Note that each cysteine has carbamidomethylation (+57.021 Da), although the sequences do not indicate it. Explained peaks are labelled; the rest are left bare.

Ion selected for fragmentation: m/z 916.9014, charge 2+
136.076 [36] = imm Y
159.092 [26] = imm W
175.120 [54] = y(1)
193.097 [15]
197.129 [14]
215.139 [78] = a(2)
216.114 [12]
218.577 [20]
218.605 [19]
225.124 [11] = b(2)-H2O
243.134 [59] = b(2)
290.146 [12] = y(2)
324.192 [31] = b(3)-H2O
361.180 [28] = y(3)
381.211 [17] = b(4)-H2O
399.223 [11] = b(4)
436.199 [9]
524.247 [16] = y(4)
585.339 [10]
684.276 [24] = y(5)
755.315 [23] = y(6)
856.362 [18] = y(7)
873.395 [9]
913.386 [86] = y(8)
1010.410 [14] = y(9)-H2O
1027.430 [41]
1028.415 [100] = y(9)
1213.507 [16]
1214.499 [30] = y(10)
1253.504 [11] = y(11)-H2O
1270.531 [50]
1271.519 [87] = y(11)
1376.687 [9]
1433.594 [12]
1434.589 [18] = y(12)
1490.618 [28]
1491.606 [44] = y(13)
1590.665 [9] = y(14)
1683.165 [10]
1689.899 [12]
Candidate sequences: {"EIVGYGWN[Deamidated]GTACYADR": "possible"}
Measured neutral mass: 1831.788 Da

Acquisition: organism=Drosophila melanogaster. The sample: material: flight muscle. Protease used: trypsin. The peptide ions were fragmented by HCD; the mass spectrometer was Q Exactive HF.